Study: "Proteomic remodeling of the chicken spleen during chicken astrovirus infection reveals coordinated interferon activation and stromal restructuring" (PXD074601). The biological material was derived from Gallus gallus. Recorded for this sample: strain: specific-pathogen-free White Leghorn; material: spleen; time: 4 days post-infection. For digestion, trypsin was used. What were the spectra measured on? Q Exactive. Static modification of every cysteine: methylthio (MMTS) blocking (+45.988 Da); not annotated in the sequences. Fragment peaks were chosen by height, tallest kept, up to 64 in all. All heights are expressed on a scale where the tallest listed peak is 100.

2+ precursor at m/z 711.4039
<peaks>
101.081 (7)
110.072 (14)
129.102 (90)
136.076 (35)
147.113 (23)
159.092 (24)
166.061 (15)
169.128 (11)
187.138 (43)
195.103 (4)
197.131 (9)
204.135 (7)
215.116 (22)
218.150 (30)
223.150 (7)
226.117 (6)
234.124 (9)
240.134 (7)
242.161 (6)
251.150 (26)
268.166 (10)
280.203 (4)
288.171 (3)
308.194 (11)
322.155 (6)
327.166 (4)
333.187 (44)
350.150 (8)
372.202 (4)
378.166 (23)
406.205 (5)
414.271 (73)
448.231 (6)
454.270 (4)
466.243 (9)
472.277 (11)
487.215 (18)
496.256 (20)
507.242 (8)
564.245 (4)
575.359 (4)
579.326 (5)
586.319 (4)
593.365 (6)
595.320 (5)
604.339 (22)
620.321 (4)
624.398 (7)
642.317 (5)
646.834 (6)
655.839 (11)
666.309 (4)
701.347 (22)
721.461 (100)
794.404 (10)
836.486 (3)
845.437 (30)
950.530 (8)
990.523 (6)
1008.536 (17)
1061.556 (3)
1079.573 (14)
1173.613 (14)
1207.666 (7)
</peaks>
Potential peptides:
* TLKENDPPIPVAK [99%]
Mods: none | Theoretical neutral mass: 1420.7926 Da | Error: +0.5 ppm | Bonds covered: 9 of 12 | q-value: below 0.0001 | Order not fixed by the main ion series: T1-L2, P10-V11
Matched peaks: 129.102 [y1-H2O]; 147.113 [y1]; 197.131 [b2-H2O]; 218.150 [y2]; 268.166 [PVA internal]; 308.194 [PPI internal]; 414.271 [y4]; 448.231 [b8 2+]; 454.270 [b4-H2O]; 472.277 [b4]; 487.215 [KEND internal]; 496.256 [b9-NH3 2+]; 575.359 [PPIPVA internal]; 586.319 [b5]; 604.339 [y11 2+]; 701.347 [b6]; 721.461 [y7]; 836.486 [y8]; 950.530 [y9]; 990.523 [b9-H2O]; 1008.536 [b9]; 1061.556 [y10-H2O]; 1079.573 [y10]; 1207.666 [y11]